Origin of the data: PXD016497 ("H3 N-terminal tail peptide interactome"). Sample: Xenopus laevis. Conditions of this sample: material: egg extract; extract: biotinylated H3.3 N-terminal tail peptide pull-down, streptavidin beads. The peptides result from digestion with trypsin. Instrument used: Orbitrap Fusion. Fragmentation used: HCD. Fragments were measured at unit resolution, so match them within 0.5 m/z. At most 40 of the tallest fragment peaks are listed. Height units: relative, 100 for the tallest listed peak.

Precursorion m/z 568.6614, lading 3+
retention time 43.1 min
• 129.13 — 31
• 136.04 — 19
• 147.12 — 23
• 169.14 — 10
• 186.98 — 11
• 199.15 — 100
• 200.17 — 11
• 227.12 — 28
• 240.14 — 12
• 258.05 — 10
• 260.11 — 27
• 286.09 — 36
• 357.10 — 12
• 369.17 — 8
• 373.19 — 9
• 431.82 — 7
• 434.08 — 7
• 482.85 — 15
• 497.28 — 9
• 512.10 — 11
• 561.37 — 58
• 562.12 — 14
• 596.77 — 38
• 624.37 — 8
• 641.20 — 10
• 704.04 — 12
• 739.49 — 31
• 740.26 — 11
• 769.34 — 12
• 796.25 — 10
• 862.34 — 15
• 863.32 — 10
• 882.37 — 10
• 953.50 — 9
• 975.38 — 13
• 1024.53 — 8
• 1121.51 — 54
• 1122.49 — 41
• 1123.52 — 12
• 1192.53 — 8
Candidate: LIADVAPAAIKEHDIK, probability 99%
PTMs: none
Calculated monoisotopic mass: 1702.9618 Da
Matched intensity: 67%
Bonds covered: 11 of 15
Measured neutral mass: 1702.962 Da
Annotation: 147.12 -> y1 | 260.11 -> y2 | 641.20 -> y5 | 769.34 -> y6 | 882.37 -> y7 | 953.50 -> y8 | 1024.53 -> y9 | 1121.51 -> y10 | 561.37 -> y10++ | 704.04 -> y13++ | 739.49 -> y14++ | 796.25 -> y15++ | 227.12 -> b2 | 129.13 -> y1-H2O | 357.10 -> y3-H2O | 199.15 -> a2 | 512.10 -> y4 or b5 | 596.77 -> y11++ or b12++ | 1122.49 -> y10 M+1